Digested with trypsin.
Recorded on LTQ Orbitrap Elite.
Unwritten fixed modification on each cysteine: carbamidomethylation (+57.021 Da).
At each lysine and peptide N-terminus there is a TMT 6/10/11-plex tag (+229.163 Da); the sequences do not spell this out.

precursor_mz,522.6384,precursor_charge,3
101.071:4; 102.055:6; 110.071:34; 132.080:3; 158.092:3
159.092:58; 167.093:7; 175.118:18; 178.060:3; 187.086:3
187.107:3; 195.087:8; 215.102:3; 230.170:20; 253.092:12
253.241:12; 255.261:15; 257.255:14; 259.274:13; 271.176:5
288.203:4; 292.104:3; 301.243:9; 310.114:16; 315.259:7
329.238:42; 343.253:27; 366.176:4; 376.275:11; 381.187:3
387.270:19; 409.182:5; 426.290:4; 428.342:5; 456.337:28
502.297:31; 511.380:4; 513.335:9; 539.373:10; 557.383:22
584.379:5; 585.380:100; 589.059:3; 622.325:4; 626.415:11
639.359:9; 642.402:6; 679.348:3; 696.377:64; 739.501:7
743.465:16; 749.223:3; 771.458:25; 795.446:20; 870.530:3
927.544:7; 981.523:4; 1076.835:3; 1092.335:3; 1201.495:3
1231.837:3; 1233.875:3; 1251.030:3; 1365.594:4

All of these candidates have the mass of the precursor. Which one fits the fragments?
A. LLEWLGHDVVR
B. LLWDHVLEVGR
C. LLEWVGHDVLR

Result: C, LLEWVGHDVLR. Per candidate, the matched b and y ions number 7 for A, 3 for B and 14 for C.

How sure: almost certain
Fragment annotation: {"585.380": "b(3)", "696.377": "y(6)", "159.092": "W immonium", "110.071": "H immonium", "502.297": "y(4)", "456.337": "b(2)", "343.253": "b(1)", "771.458": "b(4)", "557.383": "a(3)", "230.170": "tag ion", "795.446": "y(7)", "387.270": "y(3)", "175.118": "y(1)", "310.114": "GHD internal", "743.465": "a(4)", "253.092": "HD internal", "639.359": "y(5)", "195.087": "GH internal", "315.259": "a(1)", "167.093": "GH-CO internal", "927.544": "b(6)", "102.055": "E immonium", "409.182": "VGHD internal", "428.342": "a(2)", "271.176": "y(2)-NH3", "288.203": "y(2)", "622.325": "y(5)-NH3", "981.523": "y(8)", "187.107": "DV-CO internal", "679.348": "y(6)-NH3", "870.530": "b(5)", "158.092": "y(1)-NH3", "215.102": "DV internal"}